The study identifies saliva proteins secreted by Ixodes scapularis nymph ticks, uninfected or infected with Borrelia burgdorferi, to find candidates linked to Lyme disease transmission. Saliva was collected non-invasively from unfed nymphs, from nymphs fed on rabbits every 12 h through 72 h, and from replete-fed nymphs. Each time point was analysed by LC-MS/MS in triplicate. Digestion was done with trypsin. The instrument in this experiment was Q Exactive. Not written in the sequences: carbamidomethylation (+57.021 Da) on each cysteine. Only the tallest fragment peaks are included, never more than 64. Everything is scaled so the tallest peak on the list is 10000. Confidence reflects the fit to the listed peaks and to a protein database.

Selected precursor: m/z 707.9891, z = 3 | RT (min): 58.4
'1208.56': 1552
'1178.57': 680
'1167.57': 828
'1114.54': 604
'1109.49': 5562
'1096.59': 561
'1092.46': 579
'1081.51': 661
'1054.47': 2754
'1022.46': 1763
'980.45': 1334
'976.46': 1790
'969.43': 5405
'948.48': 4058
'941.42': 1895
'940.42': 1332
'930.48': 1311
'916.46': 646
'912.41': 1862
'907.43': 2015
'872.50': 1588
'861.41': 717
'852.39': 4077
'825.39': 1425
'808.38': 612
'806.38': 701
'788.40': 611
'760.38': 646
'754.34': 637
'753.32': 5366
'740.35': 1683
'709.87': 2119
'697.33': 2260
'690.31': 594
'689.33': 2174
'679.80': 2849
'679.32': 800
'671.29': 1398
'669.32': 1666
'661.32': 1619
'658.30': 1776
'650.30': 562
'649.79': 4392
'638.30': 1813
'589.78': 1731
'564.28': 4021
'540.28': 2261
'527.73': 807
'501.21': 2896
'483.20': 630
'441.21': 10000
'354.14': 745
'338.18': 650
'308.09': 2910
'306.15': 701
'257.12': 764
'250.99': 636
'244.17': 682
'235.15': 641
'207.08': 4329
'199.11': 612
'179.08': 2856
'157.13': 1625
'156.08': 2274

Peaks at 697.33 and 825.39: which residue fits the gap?
The residue mass of glutamine (Q) is 128.06, which matches the gap of 128.06.

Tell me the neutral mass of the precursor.
Applying (m/z − 1.00728) × 3 yields 2120.945 Da.

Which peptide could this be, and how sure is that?
ESHFPVQDNVGGDAEVPSTH (confident)

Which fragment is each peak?
156.08 → y1
257.12 → y2
354.14 → b3
441.21 → y4
483.20 → b4-H2O
501.21 → b4
527.73 → b9(2+)
540.28 → y5
669.32 → y6
679.32 → b6-H2O
697.33 → b6
740.35 → y7
754.34 → y15-NH3(2+)
825.39 → b7
912.41 → y9
940.42 → b8
969.43 → y10
1054.47 → b9

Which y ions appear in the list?
y1, y2, y4, y5, y6, y7, y9 and y10.

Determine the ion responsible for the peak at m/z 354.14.
At m/z 354.14: b3, corresponding to the first 3 residues (ESH), charge 1+.

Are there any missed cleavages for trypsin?
No site was missed.